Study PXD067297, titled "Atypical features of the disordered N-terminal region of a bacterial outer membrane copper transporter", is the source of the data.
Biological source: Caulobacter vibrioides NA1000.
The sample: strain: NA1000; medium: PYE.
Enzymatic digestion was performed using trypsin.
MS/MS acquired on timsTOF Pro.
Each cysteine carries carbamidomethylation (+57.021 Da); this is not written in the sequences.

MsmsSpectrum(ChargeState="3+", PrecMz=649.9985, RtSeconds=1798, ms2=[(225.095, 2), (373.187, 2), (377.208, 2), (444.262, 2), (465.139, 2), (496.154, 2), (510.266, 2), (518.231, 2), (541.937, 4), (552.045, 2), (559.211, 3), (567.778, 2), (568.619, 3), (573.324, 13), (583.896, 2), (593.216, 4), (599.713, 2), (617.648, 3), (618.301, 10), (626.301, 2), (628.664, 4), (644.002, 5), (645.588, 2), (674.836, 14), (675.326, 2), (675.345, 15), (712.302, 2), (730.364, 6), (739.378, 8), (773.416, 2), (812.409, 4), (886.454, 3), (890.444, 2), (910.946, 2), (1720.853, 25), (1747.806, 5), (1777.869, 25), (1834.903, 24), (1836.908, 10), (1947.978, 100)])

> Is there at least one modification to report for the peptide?
Yes, this peptide carries oxidation on M10.

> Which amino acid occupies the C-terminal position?
Lysine [K].

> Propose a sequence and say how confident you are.
IGGPFQLTDM(ox)NGKPVTEK
How sure: very strong

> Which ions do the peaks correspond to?
377.21 is y(3)+, 573.32 is y(5)+, 510.27 is y(9)++, 567.78 is y(10)++, 618.30 is y(11)++, 674.84 is y(12)++, 812.41 is y(14)++, 1720.85 is y(15)+, 1777.87 is y(16)+, 1834.90 is y(17)+, 730.36 is y(13)-NH3++, 628.66 is parent-CH4SO+++, 644.00 is parent-H2O+++, 1947.98 is parent+, 373.19 is internal PFQ

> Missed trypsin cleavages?
No missed sites.

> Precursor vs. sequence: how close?
Theoretical m/z 649.9997; mass error -1.8 ppm.

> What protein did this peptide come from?
SCO1/SenC family protein (CCNA_03618, A0A0H3CC20), residues 34 to 51.

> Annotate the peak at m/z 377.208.
At m/z 377.208 the ion is y(3)+, which denotes the last 3 residues (TEK), charge 1+.